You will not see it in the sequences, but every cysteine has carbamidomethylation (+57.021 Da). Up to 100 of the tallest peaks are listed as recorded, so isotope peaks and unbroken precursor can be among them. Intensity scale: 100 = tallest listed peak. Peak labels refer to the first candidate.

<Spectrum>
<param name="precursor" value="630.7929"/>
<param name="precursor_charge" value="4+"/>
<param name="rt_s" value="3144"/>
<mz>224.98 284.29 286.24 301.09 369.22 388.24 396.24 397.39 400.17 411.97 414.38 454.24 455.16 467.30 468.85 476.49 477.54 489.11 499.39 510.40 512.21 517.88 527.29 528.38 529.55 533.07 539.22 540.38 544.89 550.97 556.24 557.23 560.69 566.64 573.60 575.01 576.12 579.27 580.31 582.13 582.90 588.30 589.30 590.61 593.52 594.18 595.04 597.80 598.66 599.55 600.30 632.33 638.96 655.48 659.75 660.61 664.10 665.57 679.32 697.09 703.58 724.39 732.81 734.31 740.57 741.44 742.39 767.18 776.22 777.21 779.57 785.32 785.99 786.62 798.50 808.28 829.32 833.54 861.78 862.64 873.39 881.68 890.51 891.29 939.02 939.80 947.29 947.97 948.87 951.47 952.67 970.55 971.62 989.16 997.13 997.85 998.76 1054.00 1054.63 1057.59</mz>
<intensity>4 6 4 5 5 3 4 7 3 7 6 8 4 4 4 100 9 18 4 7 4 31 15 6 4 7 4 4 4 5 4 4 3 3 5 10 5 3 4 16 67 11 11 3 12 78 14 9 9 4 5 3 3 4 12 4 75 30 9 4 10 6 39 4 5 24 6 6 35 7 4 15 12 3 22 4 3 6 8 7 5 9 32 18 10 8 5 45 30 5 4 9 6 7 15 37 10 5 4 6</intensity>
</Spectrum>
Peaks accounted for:
mz,ion
476.49,y7++
594.18,y15+++
664.10,y10++
947.97,y16++
732.81,y11++
997.85,y17++
776.22,y12++
890.51,y15++
517.88,y12+++
665.57,y17+++
741.44,b7
798.50,b8
785.32,b15++
527.29,b5
593.52,y4
939.02,y16-H2O++
679.32,b13++
970.55,b10
597.80,b12++
742.39,b7 M+1
414.38,b4
528.38,b5 M+1
1057.59,b11
971.62,b10 M+1
951.47,y7
301.09,b3
Top hit: KGDIIVDGGN[+0.9840]SHYPDTTRRCEE (confidence 0.90)
Modifications: deamidation on N10
Formula: C103H162N32O40S
Precursor mass error: +3.1 ppm
Backbone bonds with an ion: 12 of 21
Protein match: 6-phosphogluconate dehydrogenase, decarboxylating (SPBC660.16, P78812)
Protein positions: 97-118
Taxon: Schizosaccharomyces pombe
Measured neutral mass: 2519.142 Da
Order not fixed by the main ion series: K1-D3, G9-N10, P14-D15, T16-R18, R19-E22

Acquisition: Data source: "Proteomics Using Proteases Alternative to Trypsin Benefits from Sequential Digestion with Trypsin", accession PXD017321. Organism: Schizosaccharomyces pombe OY26. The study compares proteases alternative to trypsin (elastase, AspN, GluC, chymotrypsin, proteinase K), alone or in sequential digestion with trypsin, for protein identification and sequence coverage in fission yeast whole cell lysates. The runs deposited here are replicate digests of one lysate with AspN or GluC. Conditions of this sample: strain: oy26; material: whole cell lysate; extract: in-gel digest with GluC. Digestion enzyme: Glu-C. MS2 spectra: CID, acquired on LTQ Orbitrap Elite. MS2 resolution: low (0.5 m/z tolerance).